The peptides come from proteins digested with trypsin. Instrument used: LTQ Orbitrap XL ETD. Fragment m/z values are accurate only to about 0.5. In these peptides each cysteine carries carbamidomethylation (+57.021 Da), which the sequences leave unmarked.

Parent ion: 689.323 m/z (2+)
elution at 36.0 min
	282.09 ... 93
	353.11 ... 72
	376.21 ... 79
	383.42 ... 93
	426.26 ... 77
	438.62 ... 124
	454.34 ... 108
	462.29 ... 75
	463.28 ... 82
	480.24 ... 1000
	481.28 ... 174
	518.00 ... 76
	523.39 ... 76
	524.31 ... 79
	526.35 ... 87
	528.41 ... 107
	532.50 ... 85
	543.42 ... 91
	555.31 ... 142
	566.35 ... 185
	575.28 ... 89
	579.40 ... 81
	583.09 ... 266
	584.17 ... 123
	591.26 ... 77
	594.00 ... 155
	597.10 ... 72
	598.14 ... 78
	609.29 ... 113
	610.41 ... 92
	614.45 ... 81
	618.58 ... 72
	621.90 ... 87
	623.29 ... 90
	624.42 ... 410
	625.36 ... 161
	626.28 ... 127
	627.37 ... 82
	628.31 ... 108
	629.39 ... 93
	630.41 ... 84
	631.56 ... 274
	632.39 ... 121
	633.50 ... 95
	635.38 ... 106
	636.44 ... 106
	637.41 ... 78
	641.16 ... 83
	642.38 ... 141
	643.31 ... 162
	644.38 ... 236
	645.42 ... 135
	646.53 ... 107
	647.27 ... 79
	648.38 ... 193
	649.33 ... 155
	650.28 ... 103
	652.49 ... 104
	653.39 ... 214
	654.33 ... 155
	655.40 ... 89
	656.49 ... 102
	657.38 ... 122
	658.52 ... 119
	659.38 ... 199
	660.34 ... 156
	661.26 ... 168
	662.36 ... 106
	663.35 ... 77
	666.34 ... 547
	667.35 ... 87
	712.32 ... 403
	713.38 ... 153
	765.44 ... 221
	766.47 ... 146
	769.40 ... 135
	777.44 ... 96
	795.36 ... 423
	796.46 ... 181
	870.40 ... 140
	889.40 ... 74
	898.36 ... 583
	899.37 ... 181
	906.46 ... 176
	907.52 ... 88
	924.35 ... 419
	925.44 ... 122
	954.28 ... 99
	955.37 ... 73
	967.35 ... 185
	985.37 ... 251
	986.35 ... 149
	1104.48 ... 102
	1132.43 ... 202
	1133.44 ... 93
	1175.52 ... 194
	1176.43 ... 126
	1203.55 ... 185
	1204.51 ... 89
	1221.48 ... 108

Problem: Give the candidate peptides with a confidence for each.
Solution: [Gln->pyro-Glu]-QVSREEGESFAR [high, 99%]

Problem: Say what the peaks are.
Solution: y3-NH3 376.21, a4 426.26, y4-H2O 462.29, y4 480.24, y4 13C 481.28, a5 555.31, y5-H2O 591.26, y5 609.29, y6 666.34, y6 13C 667.35, b6 712.32, b6 13C 713.38, b7 769.40, y7 795.36, y7 13C 796.46, b8 898.36, b8 13C 899.37, y8 924.35, y8 13C 925.44, b9-H2O 967.35, b9 985.37, b9 13C 986.35, b10 1132.43, b10 13C 1133.44, b11 1203.55, b11 13C 1204.51